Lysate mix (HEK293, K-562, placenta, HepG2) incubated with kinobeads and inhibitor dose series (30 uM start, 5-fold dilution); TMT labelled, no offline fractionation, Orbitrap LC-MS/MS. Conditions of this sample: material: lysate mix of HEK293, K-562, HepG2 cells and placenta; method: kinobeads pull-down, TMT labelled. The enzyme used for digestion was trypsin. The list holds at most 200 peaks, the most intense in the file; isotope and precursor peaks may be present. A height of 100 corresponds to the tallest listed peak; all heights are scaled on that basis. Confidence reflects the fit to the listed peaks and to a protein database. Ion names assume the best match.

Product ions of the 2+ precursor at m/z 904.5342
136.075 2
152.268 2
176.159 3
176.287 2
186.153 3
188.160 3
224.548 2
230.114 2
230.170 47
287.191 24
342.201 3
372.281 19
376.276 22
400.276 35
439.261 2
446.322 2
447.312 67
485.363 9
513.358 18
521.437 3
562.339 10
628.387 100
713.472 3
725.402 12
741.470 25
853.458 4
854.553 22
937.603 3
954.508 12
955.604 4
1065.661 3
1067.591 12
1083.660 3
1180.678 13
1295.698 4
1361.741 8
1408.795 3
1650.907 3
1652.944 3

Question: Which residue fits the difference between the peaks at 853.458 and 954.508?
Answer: The spacing of 101.050 matches threonine (T), whose residue mass is 101.048.

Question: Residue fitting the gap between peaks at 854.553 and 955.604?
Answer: Spacing 101.051 -> threonine (T), residue mass 101.048.

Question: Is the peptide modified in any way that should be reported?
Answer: Yep: a TMT 6/10/11-plex tag on the N-terminus and a TMT 6/10/11-plex tag on K12.

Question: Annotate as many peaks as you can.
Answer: y1 +K[+229.1629] = 376.28, y2 +A = 447.31, y3 +D = 562.34, y4 +Y = 725.40, y5 +Q = 853.46, y6 +T = 954.51, y7 +L = 1067.59, y8 +I = 1180.68, y9 +D = 1295.70, y10 +I = 1408.80, b1 +[+229.1629]-G = 287.19, b2 +L = 400.28, b3 +I = 513.36, b4 +D = 628.39, b5 +I = 741.47, b6 +L = 854.55, b7 +T = 955.60, b8 +Q = 1083.66, b10 +YD = 1361.74, a2 = 372.28, a3 = 485.36, a5 = 713.47, internal TQ = 230.11, internal LID = 342.20, immonium Y = 136.08, intact tag = 230.17

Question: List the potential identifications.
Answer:
- [+229.1629]-GLIDILTQYDAK[+229.1629], probability 0.99